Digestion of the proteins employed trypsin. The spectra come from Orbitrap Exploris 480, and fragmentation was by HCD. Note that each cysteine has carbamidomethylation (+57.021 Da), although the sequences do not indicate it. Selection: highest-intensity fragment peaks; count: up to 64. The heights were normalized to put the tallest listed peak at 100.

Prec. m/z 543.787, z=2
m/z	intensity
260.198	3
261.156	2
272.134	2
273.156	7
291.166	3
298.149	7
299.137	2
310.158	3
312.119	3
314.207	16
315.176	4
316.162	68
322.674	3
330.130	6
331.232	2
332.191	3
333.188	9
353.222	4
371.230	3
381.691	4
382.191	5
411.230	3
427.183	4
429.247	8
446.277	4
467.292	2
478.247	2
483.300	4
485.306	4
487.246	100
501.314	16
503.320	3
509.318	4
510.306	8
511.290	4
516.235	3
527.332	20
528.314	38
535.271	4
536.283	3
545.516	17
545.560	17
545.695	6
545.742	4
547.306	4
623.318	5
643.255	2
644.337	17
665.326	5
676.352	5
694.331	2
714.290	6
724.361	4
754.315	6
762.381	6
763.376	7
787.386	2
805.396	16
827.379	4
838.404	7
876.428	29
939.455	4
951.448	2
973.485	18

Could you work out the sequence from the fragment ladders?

The precursor sits at m/z 543.787 with charge 2+, so the neutral mass is 1085.559 Da.

Beginning at water plus a proton (19.018), read the y ions from the C-terminus:
y2 260.198: +241.180 = a mass that would fit K + L/I
y3 331.232: +71.034 = A
y5 547.306: +216.074 = a mass that would fit D + T, or E + S
y6 676.352: +129.046 = E
y7 805.396: +129.044 = E
y8 876.428: +71.032 = A
y9 973.485: +97.057 = P
Subtract the last y ion from the whole peptide (MH+): 113.08 = L/I

Stepping through the b ions from the N-terminus, beginning from a proton (1.007):
b? 411.230: +410.223 = an unresolved gap
b? 827.379: +416.149 = an unresolved gap
(MH+ - H2O) less the final b ion: 241.18 = a mass that would fit K + L/I

The steps fix LPAEE[216.074 Da]A[241.180 Da], where a mass stands for residues that they leave open. L = Leu or Ile.

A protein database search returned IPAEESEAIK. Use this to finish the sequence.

SE weighs 216.075, for the gap of 216.074.
IK weighs 241.179, for the gap of 241.180.
The peptide's calculated mass is 1085.560 Da.

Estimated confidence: 0.99
Assignments: 260.198 -> y2, 312.119 -> int. AEE-H2O, 314.207 -> y3-NH3, 330.130 -> int. AEE, 331.232 -> y3, 411.230 -> b4, 427.183 -> int. PAEE, 478.247 -> y9-H2O++, 487.246 -> y9++, 535.271 -> prec-NH3++, 547.306 -> y5, 643.255 -> int. PAEESE, 676.352 -> y6, 787.386 -> y7-H2O, 805.396 -> y7, 827.379 -> b8, 876.428 -> y8, 973.485 -> y9